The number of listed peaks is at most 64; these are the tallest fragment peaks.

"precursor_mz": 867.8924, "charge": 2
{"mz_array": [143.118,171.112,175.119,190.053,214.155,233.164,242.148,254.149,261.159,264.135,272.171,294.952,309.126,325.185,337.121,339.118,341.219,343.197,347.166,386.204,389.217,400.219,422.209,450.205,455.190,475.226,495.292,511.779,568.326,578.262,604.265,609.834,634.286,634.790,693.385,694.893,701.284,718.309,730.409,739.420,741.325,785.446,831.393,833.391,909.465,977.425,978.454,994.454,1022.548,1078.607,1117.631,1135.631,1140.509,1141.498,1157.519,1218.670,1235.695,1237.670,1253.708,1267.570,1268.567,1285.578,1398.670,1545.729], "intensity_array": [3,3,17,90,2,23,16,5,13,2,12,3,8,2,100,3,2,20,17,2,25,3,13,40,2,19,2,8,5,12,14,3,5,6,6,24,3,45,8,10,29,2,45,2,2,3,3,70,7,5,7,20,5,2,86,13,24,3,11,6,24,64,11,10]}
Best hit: [+42.0106]-M[+15.9949]FLQYYLNEQGDR
ID confidence: firm, 99%
Formula: C77H111N19O25S
Calculated mass: 1733.7719 Da
Precursor error: -1.0 ppm
Matched intensity: 76%
Protein match: H/ACA ribonucleoprotein complex subunit 3 (NOP10, Q9NPE3)
Residues: 1-13
Observed mass: 1733.770 Da
What each peak is: 175.119 (y1), 347.166 (y3), 475.226 (y4), 604.265 (y5), 718.309 (y6), 831.393 (y7), 994.454 (y8), 1157.519 (y9), 1285.578 (y10), 1398.670 (y11), 1545.729 (y12), 190.053 (b1), 337.121 (b2), 450.205 (b3), 578.262 (b4), 741.325 (b5), 701.284 (y6-NH3), 977.425 (y8-NH3), 1267.570 (y10-H2O), 634.286 (y10-H2O++), 386.204 (b3-CH4SO), 309.126 (a2), 422.209 (a3), 214.155 (int. LQ-CO), 233.164 (int. FL-CO), 242.148 (int. LQ), 261.159 (int. FL), 389.217 (int. FLQ), 455.190 (int. QYY), 634.790 (y10-H2O++ 13C)

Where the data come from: The specimen is from Homo sapiens. The sample: run type: fraction series; strain: Jurkat; material: cell lysate; extract: ubiquitinated peptides (COFRADIC enrichment); method: Q Exactive. Protein cleavage by trypsin. MS/MS fragmentation: HCD.